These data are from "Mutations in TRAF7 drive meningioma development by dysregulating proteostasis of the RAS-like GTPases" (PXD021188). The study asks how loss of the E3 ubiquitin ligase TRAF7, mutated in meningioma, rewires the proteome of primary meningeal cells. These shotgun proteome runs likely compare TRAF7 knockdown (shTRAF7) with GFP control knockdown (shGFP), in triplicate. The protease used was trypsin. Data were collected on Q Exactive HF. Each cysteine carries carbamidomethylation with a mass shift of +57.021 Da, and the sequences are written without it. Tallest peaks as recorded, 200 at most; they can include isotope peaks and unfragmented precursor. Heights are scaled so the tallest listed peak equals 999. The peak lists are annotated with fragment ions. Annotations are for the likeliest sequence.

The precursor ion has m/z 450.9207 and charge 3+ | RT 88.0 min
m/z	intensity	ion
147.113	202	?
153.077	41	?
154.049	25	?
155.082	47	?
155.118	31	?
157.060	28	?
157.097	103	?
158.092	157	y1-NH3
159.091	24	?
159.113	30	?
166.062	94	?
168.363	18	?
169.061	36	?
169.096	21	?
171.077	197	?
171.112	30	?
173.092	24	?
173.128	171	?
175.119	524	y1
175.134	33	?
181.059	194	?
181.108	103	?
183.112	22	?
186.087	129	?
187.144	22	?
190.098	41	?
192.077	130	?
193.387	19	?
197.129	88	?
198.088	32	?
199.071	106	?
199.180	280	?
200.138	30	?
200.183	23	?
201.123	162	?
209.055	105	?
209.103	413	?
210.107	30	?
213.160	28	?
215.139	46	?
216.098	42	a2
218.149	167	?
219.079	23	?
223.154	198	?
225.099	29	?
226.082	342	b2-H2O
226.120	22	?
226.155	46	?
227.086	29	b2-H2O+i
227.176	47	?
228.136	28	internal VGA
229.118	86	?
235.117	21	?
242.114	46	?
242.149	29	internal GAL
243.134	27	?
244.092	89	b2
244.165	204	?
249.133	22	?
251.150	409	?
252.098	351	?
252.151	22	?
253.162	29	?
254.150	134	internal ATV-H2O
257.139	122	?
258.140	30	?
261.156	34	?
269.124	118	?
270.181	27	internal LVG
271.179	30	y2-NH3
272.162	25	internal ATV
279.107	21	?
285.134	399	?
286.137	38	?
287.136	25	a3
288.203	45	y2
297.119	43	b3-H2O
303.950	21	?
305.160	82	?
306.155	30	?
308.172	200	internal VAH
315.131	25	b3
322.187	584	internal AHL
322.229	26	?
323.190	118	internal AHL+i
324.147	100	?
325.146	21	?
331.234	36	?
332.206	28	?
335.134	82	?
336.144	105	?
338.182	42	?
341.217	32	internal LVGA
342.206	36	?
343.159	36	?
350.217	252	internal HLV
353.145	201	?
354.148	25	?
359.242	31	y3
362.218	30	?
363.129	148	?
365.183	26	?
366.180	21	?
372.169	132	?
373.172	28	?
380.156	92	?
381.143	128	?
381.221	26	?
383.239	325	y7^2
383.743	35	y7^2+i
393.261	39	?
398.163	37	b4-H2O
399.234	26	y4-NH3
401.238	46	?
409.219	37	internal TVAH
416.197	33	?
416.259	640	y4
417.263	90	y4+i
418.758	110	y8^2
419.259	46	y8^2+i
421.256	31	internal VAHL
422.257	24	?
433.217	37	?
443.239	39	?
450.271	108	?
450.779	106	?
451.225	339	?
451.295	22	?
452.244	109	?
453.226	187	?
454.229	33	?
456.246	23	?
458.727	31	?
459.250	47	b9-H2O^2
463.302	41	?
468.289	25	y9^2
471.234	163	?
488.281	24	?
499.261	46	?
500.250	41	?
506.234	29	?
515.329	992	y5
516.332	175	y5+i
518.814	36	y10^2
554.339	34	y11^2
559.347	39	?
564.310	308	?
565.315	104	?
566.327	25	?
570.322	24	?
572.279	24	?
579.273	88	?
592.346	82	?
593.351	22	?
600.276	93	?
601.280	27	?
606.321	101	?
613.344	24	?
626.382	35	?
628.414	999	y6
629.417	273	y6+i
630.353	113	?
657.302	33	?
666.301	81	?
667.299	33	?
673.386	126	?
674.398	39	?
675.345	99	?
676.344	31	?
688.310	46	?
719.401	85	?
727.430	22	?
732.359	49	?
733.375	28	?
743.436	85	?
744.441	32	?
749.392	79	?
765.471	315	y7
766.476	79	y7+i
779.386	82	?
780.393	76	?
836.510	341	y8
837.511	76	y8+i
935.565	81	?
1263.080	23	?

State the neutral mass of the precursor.
Evaluating 3 × (m/z − 1.00728) gives 1349.740 Da.

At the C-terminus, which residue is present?
Arginine, i.e. R.

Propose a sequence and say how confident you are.
ENATVAHLVGALR
Confidence: very high
Runners-up: none close

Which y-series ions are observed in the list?
y1, y2, y3, y4, y5, y6, y7, y8, y9, y10 and y11.